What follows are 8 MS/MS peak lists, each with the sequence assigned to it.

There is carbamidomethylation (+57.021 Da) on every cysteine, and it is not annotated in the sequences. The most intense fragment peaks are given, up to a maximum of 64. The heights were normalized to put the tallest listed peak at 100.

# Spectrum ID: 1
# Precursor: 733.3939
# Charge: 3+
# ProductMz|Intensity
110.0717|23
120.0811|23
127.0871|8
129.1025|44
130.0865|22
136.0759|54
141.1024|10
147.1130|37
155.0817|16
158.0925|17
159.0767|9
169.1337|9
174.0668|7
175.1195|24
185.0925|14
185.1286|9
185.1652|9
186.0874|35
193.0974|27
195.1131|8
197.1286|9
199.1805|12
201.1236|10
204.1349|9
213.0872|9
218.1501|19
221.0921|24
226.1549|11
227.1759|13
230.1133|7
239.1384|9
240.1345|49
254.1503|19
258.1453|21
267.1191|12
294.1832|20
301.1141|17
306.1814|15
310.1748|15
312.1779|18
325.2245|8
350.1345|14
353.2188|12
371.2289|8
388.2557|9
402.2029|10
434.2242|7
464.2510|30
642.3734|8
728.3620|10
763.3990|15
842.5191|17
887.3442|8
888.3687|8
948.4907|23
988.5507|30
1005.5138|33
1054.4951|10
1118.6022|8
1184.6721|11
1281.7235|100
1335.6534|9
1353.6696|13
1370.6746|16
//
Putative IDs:
* ASVLAGDTTTPPVPKPDYQLK (confidence 90%)
Modifications: none
Assigned peaks: 147.1130 is y(1) | 388.2557 is y(3) | 763.3990 is y(6) | 988.5507 is y(8) | 1184.6721 is y(10) | 1281.7235 is y(11) | 159.0767 is b(2) | 258.1453 is b(3) | 371.2289 is b(4) | 129.1025 is y(1)-H2O | 130.0865 is y(1)-NH3 | 240.1345 is b(3)-H2O | 353.2188 is b(4)-H2O | 294.1832 is int PPV | 325.2245 is int VPK | 136.0759 is imm(Y)

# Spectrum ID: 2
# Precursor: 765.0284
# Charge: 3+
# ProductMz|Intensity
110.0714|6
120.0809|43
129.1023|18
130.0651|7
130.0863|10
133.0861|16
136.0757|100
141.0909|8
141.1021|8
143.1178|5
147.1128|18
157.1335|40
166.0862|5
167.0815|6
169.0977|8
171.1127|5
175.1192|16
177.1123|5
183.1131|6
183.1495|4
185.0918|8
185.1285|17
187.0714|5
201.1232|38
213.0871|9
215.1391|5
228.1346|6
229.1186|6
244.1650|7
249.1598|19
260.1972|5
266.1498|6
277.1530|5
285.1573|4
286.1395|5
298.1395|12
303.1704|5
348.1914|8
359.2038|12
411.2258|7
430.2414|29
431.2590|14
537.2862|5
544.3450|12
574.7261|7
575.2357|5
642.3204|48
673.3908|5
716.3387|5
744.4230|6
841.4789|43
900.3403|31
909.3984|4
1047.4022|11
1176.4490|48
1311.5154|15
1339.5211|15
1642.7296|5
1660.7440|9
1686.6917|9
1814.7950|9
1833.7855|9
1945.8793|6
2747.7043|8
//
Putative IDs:
* ALYLGDNDFEYLPAEIGNLK + a calcium ion in place of two protons (+37.947 Da) (site open) (confidence 90%)
Assigned peaks: 147.1128 is y(1) | 260.1972 is y(2) | 431.2590 is y(4) | 544.3450 is y(5) | 673.3908 is y(6) | 744.4230 is y(7) | 841.4789 is y(8) | 1660.7440 is y(14) | 1945.8793 is y(17) | 185.1285 is b(2) | 348.1914 is b(3) | 900.3403 is b(8) | 1047.4022 is b(9) | 1176.4490 is b(10) | 1339.5211 is b(11) | 129.1023 is y(1)-H2O | 130.0863 is y(1)-NH3 | 1642.7296 is y(14)-H2O | 1814.7950 is y(16)-H2O | 157.1335 is a(2) | 1311.5154 is a(11) | 141.1021 is int PA-CO | 143.1178 is int LG-CO | 169.0977 is int PA | 171.1127 is int LG | 228.1346 is int NL | 249.1598 is int LY-CO | 277.1530 is int LY | 285.1573 is int IGN | 286.1395 is int LGD | 298.1395 is int PAE | 411.2258 is int LPAE | 120.0809 is imm(F) | 136.0757 is imm(Y)

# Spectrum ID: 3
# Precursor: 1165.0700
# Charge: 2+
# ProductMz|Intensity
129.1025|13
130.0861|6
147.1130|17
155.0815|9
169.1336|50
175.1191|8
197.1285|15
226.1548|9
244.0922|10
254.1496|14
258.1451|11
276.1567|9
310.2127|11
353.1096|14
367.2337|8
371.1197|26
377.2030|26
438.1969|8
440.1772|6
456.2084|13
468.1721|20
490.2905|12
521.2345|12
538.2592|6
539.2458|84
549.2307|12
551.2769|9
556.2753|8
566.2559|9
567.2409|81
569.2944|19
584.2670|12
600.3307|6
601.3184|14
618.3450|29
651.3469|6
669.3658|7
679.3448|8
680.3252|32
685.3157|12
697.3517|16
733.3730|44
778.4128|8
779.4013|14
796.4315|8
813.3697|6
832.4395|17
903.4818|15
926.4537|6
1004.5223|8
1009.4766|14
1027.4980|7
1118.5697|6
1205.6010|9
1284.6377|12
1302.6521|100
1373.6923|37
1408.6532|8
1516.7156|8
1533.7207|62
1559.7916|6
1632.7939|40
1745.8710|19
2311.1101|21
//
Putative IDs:
* QN[+0.9840]SGPVLVCAPSNTAVDQLTEK (confidence 99%)
Modifications: deamidation on N2
Assigned peaks: 147.1130 is y(1) | 276.1567 is y(2) | 377.2030 is y(3) | 490.2905 is y(4) | 618.3450 is y(5) | 733.3730 is y(6) | 832.4395 is y(7) | 903.4818 is y(8) | 1004.5223 is y(9) | 1118.5697 is y(10) | 1205.6010 is y(11) | 1302.6521 is y(12) | 1373.6923 is y(13) | 1533.7207 is y(14) | 1632.7939 is y(15) | 1745.8710 is y(16) | 244.0922 is b(2) | 584.2670 is b(6) | 697.3517 is b(7) | 129.1025 is y(1)-H2O | 130.0861 is y(1)-NH3 | 258.1451 is y(2)-H2O | 600.3307 is y(5)-H2O | 601.3184 is y(5)-NH3 | 1284.6377 is y(12)-H2O | 371.1197 is b(4)-NH3 | 468.1721 is b(5)-NH3 | 566.2559 is b(6)-H2O | 567.2409 is b(6)-NH3 | 679.3448 is b(7)-H2O | 680.3252 is b(7)-NH3 | 778.4128 is b(8)-H2O | 779.4013 is b(8)-NH3 | 1009.4766 is b(10)-H2O | 1408.6532 is b(14)-H2O | 556.2753 is a(6) | 155.0815 is int GP | 169.1336 is int PV-CO | 197.1285 is int PV | 254.1496 is int GPV | 310.2127 is int PVL | 367.2337 is int GPVL

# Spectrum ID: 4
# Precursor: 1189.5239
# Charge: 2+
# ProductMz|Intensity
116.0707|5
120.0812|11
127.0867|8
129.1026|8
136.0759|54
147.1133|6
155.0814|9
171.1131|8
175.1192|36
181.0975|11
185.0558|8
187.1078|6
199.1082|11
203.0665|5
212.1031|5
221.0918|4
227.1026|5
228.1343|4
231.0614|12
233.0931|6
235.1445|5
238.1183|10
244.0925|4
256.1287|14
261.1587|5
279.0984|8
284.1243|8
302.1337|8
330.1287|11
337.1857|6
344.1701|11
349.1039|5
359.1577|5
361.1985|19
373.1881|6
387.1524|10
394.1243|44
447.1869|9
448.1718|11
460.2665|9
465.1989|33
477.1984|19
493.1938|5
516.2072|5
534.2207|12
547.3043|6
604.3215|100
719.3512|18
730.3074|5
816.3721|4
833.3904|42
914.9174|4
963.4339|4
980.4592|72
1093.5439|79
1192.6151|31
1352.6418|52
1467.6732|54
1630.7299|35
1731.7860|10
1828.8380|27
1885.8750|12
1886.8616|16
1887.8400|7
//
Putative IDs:
* YN[+0.9840]DVGPTYDCVLFNDGSVWR (confidence 98%)
Modifications: deamidation on N2
Assigned peaks: 175.1192 is y(1) | 361.1985 is y(2) | 460.2665 is y(3) | 547.3043 is y(4) | 604.3215 is y(5) | 719.3512 is y(6) | 833.3904 is y(7) | 980.4592 is y(8) | 1093.5439 is y(9) | 1192.6151 is y(10) | 1352.6418 is y(11) | 1467.6732 is y(12) | 1630.7299 is y(13) | 1731.7860 is y(14) | 1828.8380 is y(15) | 914.9174 is y(15)²⁺ | 1885.8750 is y(16) | 279.0984 is b(2) | 394.1243 is b(3) | 493.1938 is b(4) | 344.1701 is y(2)-NH3 | 816.3721 is y(7)-NH3 | 963.4339 is y(8)-NH3 | 730.3074 is b(7)-H2O | 465.1989 is a(4) | 127.0867 is int GP-CO | 155.0814 is int GP | 171.1131 is int PT-CO | 181.0975 is int PT-H2O | 187.1078 is int SV | 199.1082 is int PT | 203.0665 is int N[+0.9840]D-CO | 231.0614 is int N[+0.9840]D | 238.1183 is int GPT-H2O | 256.1287 is int GPT | 261.1587 is int LF | 330.1287 is int N[+0.9840]DV | 359.1577 is int DGSV | 373.1881 is int CVL | 387.1524 is int N[+0.9840]DVG | 477.1984 is int PTYD | 120.0812 is imm(F) | 136.0759 is imm(Y)

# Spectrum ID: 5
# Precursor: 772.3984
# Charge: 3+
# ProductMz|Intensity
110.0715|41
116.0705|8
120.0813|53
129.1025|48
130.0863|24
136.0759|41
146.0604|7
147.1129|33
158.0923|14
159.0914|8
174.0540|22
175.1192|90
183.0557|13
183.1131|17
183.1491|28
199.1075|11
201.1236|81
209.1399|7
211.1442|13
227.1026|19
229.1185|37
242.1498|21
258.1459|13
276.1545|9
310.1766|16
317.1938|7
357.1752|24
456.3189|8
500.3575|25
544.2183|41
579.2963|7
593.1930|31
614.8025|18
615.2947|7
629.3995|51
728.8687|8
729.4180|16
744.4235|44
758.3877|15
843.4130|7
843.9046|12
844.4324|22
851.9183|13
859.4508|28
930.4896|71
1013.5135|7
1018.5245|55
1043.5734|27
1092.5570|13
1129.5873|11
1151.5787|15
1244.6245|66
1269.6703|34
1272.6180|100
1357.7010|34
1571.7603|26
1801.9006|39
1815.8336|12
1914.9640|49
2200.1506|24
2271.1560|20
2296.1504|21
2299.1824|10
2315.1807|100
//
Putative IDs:
* DLQLVQTPIPEIADDEVLLR + a calcium ion in place of two protons (+37.947 Da) (site open) (confidence 90%)
Assigned peaks: 175.1192 is y(1) | 500.3575 is y(4) | 629.3995 is y(5) | 744.4235 is y(6) | 859.4508 is y(7) | 930.4896 is y(8) | 1043.5734 is y(9) | 2200.1506 is y(19) | 229.1185 is b(2) | 357.1752 is b(3) | 1272.6180 is b(11) | 1571.7603 is b(14) | 1815.8336 is b(16) | 158.0923 is y(1)-NH3 | 201.1236 is a(2) | 1244.6245 is a(11) | 2315.1807 is prec

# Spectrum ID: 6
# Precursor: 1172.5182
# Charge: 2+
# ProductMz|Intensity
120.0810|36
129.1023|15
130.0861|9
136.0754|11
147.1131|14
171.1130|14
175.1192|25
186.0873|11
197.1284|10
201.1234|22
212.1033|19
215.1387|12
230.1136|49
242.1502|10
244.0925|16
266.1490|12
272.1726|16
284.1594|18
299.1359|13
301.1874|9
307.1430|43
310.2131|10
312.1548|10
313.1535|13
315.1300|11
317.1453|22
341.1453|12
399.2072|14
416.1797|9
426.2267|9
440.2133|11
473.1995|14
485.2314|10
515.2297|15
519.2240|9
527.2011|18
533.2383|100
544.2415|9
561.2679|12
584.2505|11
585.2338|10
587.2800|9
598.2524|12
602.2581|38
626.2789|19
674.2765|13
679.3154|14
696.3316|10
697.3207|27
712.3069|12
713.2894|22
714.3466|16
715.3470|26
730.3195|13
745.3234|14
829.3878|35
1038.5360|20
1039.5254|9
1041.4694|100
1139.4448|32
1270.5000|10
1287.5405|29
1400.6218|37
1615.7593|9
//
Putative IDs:
* LSTQMATLLDMPDVQS[+79.9663]PECK (confidence 99%)
Modifications: phosphorylation on S16
Assigned peaks: 147.1131 is y(1) | 307.1430 is y(2) | 533.2383 is y(4) | 1139.4448 is y(9) | 201.1234 is b(2) | 561.2679 is b(5) | 129.1023 is y(1)-H2O | 130.0861 is y(1)-NH3 | 515.2297 is y(4)-H2O | 602.2581 is y(5)-H3PO4 | 730.3195 is y(6)-H3PO4 | 829.3878 is y(7)-H3PO4 | 1041.4694 is y(9)-H3PO4 | 1287.5405 is y(11)-H3PO4 | 284.1594 is b(3)-H2O | 544.2415 is b(5)-NH3 | 715.3470 is b(7)-H2O | 197.1284 is int TL-H2O | 212.1033 is int TQ-H2O | 215.1387 is int TL | 230.1136 is int TQ | 299.1359 is int STQ-H2O | 312.1548 is int PDV | 317.1453 is int STQ | 440.2133 is int PDVQ

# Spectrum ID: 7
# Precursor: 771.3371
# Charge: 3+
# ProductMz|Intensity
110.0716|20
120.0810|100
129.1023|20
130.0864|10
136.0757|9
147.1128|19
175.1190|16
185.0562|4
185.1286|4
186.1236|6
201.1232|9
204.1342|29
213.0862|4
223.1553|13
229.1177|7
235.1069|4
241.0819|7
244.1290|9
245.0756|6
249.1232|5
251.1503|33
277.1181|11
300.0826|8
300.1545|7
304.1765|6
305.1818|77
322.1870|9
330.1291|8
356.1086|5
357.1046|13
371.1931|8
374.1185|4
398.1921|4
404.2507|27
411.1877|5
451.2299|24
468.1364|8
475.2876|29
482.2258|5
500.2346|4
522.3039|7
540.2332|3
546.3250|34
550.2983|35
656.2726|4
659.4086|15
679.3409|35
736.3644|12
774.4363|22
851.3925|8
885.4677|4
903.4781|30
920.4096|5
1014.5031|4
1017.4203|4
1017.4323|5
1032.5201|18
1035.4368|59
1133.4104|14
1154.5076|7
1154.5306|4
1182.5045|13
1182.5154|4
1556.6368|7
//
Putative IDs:
* HLAEVEGDS[+79.9663]DFEEDLAAVTGK (confidence 99%)
Modifications: phosphorylation on S9
Assigned peaks: 147.1128 is y(1) | 204.1342 is y(2) | 305.1818 is y(3) | 404.2507 is y(4) | 475.2876 is y(5) | 546.3250 is y(6) | 659.4086 is y(7) | 774.4363 is y(8) | 903.4781 is y(9) | 1032.5201 is y(10) | 251.1503 is b(2) | 322.1870 is b(3) | 451.2299 is b(4) | 550.2983 is b(5) | 679.3409 is b(6) | 736.3644 is b(7) | 851.3925 is b(8) | 1133.4104 is b(10) | 129.1023 is y(1)-H2O | 130.0864 is y(1)-NH3 | 186.1236 is y(2)-H2O | 885.4677 is y(9)-H2O | 1014.5031 is y(10)-H2O | 304.1765 is b(3)-H2O | 920.4096 is b(9)-H3PO4 | 1035.4368 is b(10)-H3PO4 | 1182.5045 is b(11)-H3PO4 | 656.2726 is b(12)-H3PO4²⁺ | 223.1553 is a(2) | 522.3039 is a(5) | 185.1286 is int LA | 201.1232 is int VT | 229.1177 is int EV | 245.0756 is int ED | 249.1232 is int FE-CO | 277.1181 is int FE | 300.1545 is int AEV | 356.1086 is int EED-H2O | 371.1931 is int DLAA | 374.1185 is int EED | 110.0716 is imm(H) | 120.0810 is imm(F)

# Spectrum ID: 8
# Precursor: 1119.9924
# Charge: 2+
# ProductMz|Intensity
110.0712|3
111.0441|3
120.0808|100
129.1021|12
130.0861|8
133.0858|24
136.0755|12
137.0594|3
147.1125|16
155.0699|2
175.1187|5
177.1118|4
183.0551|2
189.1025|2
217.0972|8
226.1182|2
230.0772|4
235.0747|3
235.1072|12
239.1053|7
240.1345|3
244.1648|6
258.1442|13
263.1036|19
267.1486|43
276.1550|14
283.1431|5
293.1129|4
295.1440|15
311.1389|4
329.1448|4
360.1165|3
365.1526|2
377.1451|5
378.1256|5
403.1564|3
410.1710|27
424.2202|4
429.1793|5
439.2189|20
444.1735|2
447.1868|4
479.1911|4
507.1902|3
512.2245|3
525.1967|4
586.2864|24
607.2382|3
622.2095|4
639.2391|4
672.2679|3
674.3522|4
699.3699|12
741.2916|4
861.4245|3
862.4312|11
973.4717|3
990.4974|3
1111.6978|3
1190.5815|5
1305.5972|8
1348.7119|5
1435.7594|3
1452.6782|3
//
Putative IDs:
* FFDFDNFDAEQYLFYEK selected as M+1 (confidence 98%)
Modifications: none
Assigned peaks: 147.1125 is y(1) | 276.1550 is y(2) | 439.2189 is y(3) | 586.2864 is y(4) | 699.3699 is y(5) | 862.4312 is y(6) | 990.4974 is y(7) | 1190.5815 is y(9) | 1305.5972 is y(10) | 1452.6782 is y(11) | 295.1440 is b(2) | 410.1710 is b(3) | 672.2679 is b(5) | 129.1021 is y(1)-H2O | 130.0861 is y(1)-NH3 | 258.1442 is y(2)-H2O | 973.4717 is y(7)-NH3 | 267.1486 is a(2) | 230.0772 is int DN | 235.1072 is int FD-CO | 263.1036 is int FD | 283.1431 is int FY-CO | 293.1129 is int YE | 311.1389 is int FY | 329.1448 is int AEQ | 377.1451 is int FDN | 424.2202 is int YLF | 444.1735 is int DAEQ | 525.1967 is int FDFD | 120.0808 is imm(F) | 136.0755 is imm(Y)

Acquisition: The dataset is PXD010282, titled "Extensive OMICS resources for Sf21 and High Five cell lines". The study's record names Spodoptera frugiperda and Trichoplusia ni. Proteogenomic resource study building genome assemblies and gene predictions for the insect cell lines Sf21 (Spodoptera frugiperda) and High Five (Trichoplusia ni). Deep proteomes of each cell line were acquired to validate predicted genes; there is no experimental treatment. Digestion protease: trypsin. Multiply charged fragments may be listed at their singly charged m/z, since the data were charge-deconvoluted.